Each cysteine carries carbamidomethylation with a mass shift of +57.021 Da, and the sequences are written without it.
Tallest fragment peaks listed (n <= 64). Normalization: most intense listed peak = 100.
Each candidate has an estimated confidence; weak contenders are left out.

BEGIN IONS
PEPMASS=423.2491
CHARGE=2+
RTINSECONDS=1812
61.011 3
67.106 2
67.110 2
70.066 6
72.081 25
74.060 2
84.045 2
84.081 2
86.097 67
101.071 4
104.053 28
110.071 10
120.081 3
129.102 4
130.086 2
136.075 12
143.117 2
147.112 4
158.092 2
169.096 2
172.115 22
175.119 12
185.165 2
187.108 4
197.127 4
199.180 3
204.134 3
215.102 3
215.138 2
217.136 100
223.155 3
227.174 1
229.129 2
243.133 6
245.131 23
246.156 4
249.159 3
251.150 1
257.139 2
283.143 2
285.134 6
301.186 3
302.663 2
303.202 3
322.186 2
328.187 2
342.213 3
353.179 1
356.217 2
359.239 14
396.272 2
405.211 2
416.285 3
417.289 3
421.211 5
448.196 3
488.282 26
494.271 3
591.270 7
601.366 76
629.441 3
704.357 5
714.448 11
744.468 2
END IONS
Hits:
1. MIIEIAR (99%)
PTMs: none
Elemental formula: C37H68N10O10S
Mass error: -0.5 ppm
Explained intensity: 67%
Bond coverage: 6 of 6
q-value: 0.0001
Taxon: Nezara viridula
Precursor neutral mass: 844.484 Da
Stretches of unproven order: none
Fragment ions:
175.119: y1
246.156: y2
359.239: y3
488.282: y4
601.366: y5
301.186: y5++
714.448: y6
245.131: b2
158.092: y1-NH3
229.129: y2-NH3
342.213: y3-NH3
217.136: a2
199.180: II-CO internal
215.138: IE-CO internal
227.174: II internal
243.133: IE internal
356.217: IIE internal
84.045: imm. E-H2O
86.097: imm. L/I
104.053: imm. M

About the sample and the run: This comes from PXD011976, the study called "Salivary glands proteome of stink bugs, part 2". This sample is of Nezara viridula origin. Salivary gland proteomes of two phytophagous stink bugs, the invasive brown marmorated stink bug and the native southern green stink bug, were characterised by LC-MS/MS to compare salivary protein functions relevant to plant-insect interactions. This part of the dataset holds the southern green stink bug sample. Sample conditions: material: salivary glands; sex and stage: mature female; extract: soluble protein extract, trypsin digest. Enzyme used for proteolysis: trypsin. The mass spectrometer was Q Exactive Plus.